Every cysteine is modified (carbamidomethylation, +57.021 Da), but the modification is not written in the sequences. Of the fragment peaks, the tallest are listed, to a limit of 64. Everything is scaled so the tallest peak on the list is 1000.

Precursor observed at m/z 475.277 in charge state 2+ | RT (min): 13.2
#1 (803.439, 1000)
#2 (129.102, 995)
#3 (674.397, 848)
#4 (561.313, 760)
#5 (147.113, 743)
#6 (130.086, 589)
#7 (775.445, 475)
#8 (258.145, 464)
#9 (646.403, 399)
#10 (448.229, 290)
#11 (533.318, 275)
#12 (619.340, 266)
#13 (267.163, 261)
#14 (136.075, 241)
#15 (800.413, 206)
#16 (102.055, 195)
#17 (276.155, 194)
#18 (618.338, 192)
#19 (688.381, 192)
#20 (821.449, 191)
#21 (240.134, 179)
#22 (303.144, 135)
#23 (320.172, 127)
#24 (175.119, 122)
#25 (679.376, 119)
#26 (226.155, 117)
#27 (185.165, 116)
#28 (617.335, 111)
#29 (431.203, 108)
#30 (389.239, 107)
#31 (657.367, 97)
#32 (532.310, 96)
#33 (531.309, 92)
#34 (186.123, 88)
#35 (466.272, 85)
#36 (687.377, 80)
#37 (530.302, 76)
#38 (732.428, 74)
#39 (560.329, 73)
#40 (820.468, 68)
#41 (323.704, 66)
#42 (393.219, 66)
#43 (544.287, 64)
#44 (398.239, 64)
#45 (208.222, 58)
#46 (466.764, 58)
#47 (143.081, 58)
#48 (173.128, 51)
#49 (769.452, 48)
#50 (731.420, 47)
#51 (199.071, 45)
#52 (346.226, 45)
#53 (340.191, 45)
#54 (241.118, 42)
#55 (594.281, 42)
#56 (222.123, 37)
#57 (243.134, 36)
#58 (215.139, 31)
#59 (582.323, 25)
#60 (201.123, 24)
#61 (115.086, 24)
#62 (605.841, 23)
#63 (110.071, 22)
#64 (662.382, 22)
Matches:
1. YRQILEK | 0.65
Peaks accounted for:
102.055 → imm(E)
129.102 → y1-H2O
130.086 → y1-NH3
136.075 → imm(Y)
147.113 → y1
215.139 → int(LE-CO)
243.134 → int(LE)
258.145 → y2-H2O
276.155 → y2
303.144 → b2-NH3
320.172 → b2
389.239 → y3
393.219 → b6-H2O++
431.203 → b3-NH3
448.229 → b3
466.272 → parent-H2O++
466.764 → parent-NH3++
533.318 → a4
544.287 → b4-NH3
561.313 → b4
646.403 → a5
657.367 → b5-NH3
674.397 → b5
769.452 → y6-NH3
775.445 → a6
803.439 → b6

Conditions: The specimen is from Homo sapiens. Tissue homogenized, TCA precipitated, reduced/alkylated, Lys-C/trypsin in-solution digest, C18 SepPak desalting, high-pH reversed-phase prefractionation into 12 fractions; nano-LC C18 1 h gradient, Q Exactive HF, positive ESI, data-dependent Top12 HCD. The protease used was trypsin. Ion dissociation was performed by HCD.